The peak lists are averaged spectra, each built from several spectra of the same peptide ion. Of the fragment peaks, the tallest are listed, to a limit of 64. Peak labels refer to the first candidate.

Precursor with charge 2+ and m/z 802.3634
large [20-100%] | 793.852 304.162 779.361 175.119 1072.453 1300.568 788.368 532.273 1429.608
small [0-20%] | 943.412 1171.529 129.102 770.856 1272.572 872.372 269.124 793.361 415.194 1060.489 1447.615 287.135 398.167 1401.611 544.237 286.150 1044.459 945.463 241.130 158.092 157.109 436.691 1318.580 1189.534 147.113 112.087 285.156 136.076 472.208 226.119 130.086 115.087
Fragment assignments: y1 at 175.119; y2 at 304.162; y4 at 532.273; y9 at 945.463; y10 at 1060.489; y11 at 1189.534; y12 at 1318.580; y13 at 1447.615; b2 at 286.150; b3 at 415.194; b4 at 544.237; b8 at 872.372; b8^2 at 436.691; b9 at 943.412; b9^2 at 472.208; b10 at 1072.453; b11 at 1171.529; b12 at 1300.568; b13 at 1429.608; y1-H2O at 157.109; y1-NH3 at 158.092; y2-NH3 at 287.135; b2-NH3 at 269.124; b3-NH3 at 398.167; a10 at 1044.459; a12 at 1272.572; a13 at 1401.611; prec-H2O^2 at 793.361; prec-NH3^2 at 793.852; internal-AAAA at 285.156; imm(R-NH3) at 112.087
Sequence: REEES(+27.99)AAAAEVEER
Confidence: 99%
Calculated monoisotopic mass: 1602.7122 Da; Explained intensity: 79%; Cleavages seen: 11 of 13; From protein: DNA-binding protein H-NS (hns, P0ACF8); Position in protein: 41-54; Species: Escherichia coli; Order not fixed by the main ion series: none

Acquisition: The specimen is from Escherichia coli. The fragments were produced by HCD.